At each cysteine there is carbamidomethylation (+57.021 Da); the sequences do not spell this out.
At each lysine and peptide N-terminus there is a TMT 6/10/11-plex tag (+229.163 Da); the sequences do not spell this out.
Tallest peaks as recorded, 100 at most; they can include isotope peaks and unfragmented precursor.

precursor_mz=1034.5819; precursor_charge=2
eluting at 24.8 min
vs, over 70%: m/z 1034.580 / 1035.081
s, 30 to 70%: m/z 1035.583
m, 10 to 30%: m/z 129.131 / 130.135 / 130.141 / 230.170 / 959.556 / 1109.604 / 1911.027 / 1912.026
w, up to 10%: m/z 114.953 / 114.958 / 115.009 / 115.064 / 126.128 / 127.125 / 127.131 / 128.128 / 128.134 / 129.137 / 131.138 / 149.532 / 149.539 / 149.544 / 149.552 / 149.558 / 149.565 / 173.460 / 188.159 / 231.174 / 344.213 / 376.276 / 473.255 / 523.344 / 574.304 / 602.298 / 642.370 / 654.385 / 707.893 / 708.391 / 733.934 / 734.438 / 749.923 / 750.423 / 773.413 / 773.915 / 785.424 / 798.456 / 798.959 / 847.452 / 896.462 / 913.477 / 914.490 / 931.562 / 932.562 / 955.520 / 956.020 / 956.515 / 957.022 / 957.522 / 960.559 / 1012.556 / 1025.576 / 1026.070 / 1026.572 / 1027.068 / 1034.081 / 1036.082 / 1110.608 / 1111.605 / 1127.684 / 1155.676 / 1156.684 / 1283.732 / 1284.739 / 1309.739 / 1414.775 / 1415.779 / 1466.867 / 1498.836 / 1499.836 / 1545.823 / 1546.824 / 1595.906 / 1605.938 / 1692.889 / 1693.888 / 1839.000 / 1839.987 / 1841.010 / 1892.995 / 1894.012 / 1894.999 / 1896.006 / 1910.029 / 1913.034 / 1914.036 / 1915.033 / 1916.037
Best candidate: NEEKPVQMMFK
Est. probability: 0.99
Mods: only the fixed ones | Theoretical neutral mass: 2067.1465 Da | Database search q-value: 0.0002 | Protein match: Serpin B6 (SERPINB6, P35237) | Position in protein: 192-202 | Order not shown by the fragments: none
Ion assignments:
- reporter, 126.128
- reporter, 127.125
- reporter, 127.131
- reporter, 128.128
- reporter, 128.134
- reporter, 129.131
- reporter, 129.137
- reporter, 130.135
- reporter, 130.141
- reporter, 131.138
- whole tag, 230.170
- whole tag isotope, 231.174
- b1, 344.213
- y1, 376.276
- b2, 473.255
- y2, 523.344
- a3, 574.304
- b3, 602.298
- b7²⁺, 642.370
- y3, 654.385
- b8²⁺, 707.893
- b8²⁺ isotope, 708.391
- y8²⁺, 733.934
- y8²⁺ isotope, 734.438
- b9²⁺, 773.413
- b9²⁺ isotope, 773.915
- y4, 785.424
- y9²⁺, 798.456
- y9²⁺ isotope, 798.959
- y5-NH3, 896.462
- y5, 913.477
- a4, 931.562
- a4 isotope, 932.562
- b4, 959.556
- b4 isotope, 960.559
- y6, 1012.556
- parent-H2O²⁺, 1025.576
- parent-NH3²⁺, 1026.070
- parent-NH3²⁺ isotope, 1026.572
- parent-NH3²⁺ 2nd isotope, 1027.068
- parent²⁺, 1034.580
- parent²⁺ isotope, 1035.081
- parent²⁺ 2nd isotope, 1035.583
- parent²⁺ 3rd isotope, 1036.082
- y7, 1109.604
- y7 isotope, 1110.608
- y7 2nd isotope, 1111.605
- a6, 1127.684
- b6, 1155.676
- b6 isotope, 1156.684
- b7, 1283.732
- b7 isotope, 1284.739
- b8, 1414.775
- b8 isotope, 1415.779
- y8, 1466.867
- b9, 1545.823
- b9 isotope, 1546.824
- y9, 1595.906
- b10, 1692.889
- b10 isotope, 1693.888

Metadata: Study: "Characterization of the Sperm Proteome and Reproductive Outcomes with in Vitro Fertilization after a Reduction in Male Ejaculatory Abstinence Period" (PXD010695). Taxonomy: Homo sapiens. The sample: material: sperm from semen; clinical group: normal. Proteins were subjected to digestion with trypsin. These are HCD spectra acquired on Orbitrap Fusion.